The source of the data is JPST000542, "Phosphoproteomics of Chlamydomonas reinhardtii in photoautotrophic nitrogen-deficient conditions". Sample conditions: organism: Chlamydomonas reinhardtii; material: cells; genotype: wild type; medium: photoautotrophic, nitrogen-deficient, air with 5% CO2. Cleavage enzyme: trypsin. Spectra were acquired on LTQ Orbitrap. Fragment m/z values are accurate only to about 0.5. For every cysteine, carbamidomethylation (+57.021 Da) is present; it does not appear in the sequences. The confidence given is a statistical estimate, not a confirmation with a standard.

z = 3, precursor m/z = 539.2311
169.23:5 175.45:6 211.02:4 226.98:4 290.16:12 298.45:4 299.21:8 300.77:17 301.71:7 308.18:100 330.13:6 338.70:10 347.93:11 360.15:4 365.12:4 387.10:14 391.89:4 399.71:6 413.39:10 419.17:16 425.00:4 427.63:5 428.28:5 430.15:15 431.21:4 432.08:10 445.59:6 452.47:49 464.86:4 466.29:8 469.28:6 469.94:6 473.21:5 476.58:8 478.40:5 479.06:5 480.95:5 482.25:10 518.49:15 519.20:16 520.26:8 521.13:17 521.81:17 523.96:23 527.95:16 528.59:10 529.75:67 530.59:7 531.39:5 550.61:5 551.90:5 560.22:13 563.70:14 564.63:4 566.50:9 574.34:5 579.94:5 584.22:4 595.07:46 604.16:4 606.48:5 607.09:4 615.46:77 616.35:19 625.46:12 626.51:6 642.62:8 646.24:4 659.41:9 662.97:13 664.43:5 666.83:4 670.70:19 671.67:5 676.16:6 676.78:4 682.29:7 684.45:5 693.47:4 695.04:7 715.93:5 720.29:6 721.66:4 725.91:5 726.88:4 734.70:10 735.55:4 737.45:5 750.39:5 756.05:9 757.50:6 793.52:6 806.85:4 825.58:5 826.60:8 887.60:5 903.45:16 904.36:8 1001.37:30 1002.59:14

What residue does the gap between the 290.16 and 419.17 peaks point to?
Between the peaks lies a gap of 129.01, matching glutamate (E), for which the residue mass is 129.04.

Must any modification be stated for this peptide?
Reportable modification: yes; phosphorylation on S1.

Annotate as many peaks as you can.
290.16: y2; 419.17: y3; 615.46: y5; 308.18: y5(2+); 413.39: y7(2+); 595.07: y10(2+); 659.41: y11(2+); 1001.37: b8; 330.13: b3-H3PO4; 387.10: b6-H2O(2+); 903.45: b8-H3PO4; 452.47: b8-H3PO4(2+); 616.35: y5 13C; 904.36: b8-H3PO4 13C

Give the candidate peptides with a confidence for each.
S(ph)MEPHEPLPVEDR
ID confidence: high, 99%